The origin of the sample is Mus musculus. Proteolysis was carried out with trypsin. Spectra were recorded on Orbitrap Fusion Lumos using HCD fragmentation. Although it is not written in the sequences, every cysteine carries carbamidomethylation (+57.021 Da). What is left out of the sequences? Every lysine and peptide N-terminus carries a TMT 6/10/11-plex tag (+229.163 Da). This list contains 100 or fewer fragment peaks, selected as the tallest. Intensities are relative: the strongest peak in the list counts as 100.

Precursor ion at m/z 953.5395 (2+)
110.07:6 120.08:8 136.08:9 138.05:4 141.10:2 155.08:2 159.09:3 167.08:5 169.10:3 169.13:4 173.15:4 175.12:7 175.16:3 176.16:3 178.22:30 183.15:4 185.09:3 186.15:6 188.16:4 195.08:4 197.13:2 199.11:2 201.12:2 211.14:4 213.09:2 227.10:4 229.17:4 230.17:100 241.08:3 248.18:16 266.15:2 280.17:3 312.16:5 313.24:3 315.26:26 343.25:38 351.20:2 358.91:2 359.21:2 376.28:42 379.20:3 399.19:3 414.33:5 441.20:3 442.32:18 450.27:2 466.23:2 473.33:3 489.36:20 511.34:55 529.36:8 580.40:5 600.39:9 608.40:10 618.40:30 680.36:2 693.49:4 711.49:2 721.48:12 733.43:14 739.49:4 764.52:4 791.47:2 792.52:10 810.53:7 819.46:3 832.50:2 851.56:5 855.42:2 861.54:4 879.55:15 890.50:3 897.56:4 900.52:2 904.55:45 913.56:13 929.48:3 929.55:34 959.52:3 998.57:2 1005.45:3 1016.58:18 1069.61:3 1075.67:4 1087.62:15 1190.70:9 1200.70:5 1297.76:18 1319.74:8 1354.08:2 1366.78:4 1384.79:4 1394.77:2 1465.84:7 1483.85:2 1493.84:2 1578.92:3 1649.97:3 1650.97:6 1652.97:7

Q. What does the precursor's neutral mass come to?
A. In daltons, 1905.064, from (m/z − 1.00728) × 2.

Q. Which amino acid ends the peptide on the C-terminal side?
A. The residue is lysine (K).

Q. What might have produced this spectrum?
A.
1. LVS(+79.97)PLASPVDEIK [99%]

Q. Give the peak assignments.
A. 376.28 (y1); 489.36 (y2); 618.40 (y3); 733.43 (y4); 832.50 (y5); 929.55 (y6); 1016.58 (y7); 1087.62 (y8); 1200.70 (y9); 1297.76 (y10); 343.25 (b1); 442.32 (b2); 819.46 (b5); 890.50 (b6); 600.39 (y3-18); 998.57 (y7-18); 1069.61 (y8-18); 1366.78 (y11-98); 1465.84 (y12-98); 511.34 (b3-98); 608.40 (b4-98); 721.48 (b5-98); 792.52 (b6-98); 879.55 (b7-98); 959.52 (b7-18); 1075.67 (b9-98); 1190.70 (b10-98); 1319.74 (b11-98); 315.26 (a1); 414.33 (a2); 791.47 (a5); 904.55 (prec-98(2+)); 167.08 (SP-18 internal); 169.13 (PV-28 internal); 183.15 (PL-28 internal); 185.09 (SP internal); 197.13 (PV internal); 211.14 (PL internal); 312.16 (PVD internal); 399.19 (SPVD internal); 441.20 (PVDE internal); 230.17 (cleaved tag)